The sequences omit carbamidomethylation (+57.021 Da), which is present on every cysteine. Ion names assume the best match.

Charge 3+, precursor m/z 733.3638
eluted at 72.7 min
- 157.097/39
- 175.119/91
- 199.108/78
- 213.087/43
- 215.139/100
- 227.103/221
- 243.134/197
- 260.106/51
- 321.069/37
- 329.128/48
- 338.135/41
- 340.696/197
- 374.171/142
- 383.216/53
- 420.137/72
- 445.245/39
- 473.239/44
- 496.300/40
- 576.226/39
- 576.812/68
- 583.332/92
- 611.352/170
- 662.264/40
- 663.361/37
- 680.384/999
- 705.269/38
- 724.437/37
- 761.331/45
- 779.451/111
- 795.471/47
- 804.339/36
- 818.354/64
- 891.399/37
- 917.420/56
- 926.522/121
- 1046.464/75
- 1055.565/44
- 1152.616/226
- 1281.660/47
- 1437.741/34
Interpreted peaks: 175.119 [y1] | 383.216 [y3] | 496.300 [y4] | 583.332 [y5] | 680.384 [y6] | 340.696 [y6²⁺] | 779.451 [y7] | 926.522 [y8] | 1055.565 [y9] | 1152.616 [y10] | 576.812 [y10²⁺] | 1281.660 [y11] | 1437.741 [y13] | 243.134 [b2] | 662.264 [b5] | 761.331 [b6] | 818.354 [b7] | 917.420 [b8] | 1046.464 [b9] | 663.361 [y6-NH3] | 215.139 [a2] | 157.097 [int VG] | 199.108 [int EP-CO] | 227.103 [int EP] | 260.106 [int VC] | 321.069 [int CC] | 374.171 [int PEF] | 420.137 [int VCC] | 473.239 [int PEFV]
Top candidate: IEVCCVGVEPEFVPSIAHR
Chance of being right: 99%
Could also be: none found
Formula: C96H152N26O29S2 | Calculated mass: 2197.0660 Da | Error: +1.6 ppm | Bond coverage: 14 of 18 | Species: Myxococcus xanthus | Observed mass: 2197.070 Da
Likely also present: FVHFDSSAPDAASAALPPELR (3+, m/z 733.37): 611.352 [y5] | 724.437 [y6] | 795.471 [y7] | 891.399 [b8]

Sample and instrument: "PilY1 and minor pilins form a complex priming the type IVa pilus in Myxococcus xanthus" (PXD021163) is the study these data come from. Biological source: Myxococcus xanthus DK 1622. The protein sample was treated with trypsin for digestion. Instrument of acquisition: Q Exactive.